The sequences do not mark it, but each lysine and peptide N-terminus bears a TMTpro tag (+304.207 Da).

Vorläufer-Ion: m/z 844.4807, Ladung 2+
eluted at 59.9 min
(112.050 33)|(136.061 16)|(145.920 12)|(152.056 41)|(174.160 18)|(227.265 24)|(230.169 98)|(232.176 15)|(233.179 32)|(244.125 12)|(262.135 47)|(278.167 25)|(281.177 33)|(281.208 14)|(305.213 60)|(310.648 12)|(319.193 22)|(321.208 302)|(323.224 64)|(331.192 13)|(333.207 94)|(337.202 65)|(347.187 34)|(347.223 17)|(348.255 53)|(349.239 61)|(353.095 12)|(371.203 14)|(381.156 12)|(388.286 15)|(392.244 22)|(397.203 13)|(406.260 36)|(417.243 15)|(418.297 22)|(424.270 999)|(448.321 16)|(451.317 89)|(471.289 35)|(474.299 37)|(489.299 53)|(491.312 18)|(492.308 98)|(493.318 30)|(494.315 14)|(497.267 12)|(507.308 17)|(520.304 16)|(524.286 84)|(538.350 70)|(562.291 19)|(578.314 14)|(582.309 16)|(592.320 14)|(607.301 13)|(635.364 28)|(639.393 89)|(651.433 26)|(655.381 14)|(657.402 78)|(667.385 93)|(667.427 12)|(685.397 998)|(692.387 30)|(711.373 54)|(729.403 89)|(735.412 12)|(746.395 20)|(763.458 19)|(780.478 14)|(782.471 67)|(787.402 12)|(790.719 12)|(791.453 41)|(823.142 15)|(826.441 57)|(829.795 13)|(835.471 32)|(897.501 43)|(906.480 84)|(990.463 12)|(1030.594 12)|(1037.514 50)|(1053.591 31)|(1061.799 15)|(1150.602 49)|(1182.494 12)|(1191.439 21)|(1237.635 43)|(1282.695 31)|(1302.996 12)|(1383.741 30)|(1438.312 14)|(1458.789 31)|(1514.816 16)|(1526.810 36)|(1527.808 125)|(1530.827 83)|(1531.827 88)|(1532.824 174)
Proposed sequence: TTQGVDMISK
Posterior probability: 0.90
Modified residues: only the fixed ones; Chemical formula: C60[13C]14H128N14[15N]4O23S; Calculated mass: 1686.9472 Da; Mass error: -0.2 ppm; Cleavages seen: 9 of 9; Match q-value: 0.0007; From protein: Cytoplasmic dynein 1 heavy chain 1 (DYNC1H1, Q14204); Position in protein: 4333-4342; Organism: Homo sapiens; Observed mass: 1686.947 Da; Cleavage: one end was not made by the enzyme; Order not shown by the fragments: none
Fragment matches: 305.21 -> cleaved tag; 406.26 -> b(1); 451.32 -> y(1); 489.30 -> b(2)-H2O; 507.31 -> b(2); 538.35 -> y(2); 635.36 -> b(3); 651.43 -> y(3); 692.39 -> b(4); 763.46 -> a(5); 782.47 -> y(4); 791.45 -> b(5); 835.47 -> precursor-H2O^2; 897.50 -> y(5); 906.48 -> b(6); 1037.51 -> b(7); 1053.59 -> y(7); 1150.60 -> b(8); 1237.64 -> b(9); 1282.70 -> y(9)

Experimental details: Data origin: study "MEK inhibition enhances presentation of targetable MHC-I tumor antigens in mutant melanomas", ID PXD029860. Species sampled: Homo sapiens. Conditions of this sample: strain: SK-MEL-28; material: melanoma cells. The protein sample was treated with trypsin for digestion. Data were collected with HCD fragmentation on Orbitrap Exploris 480.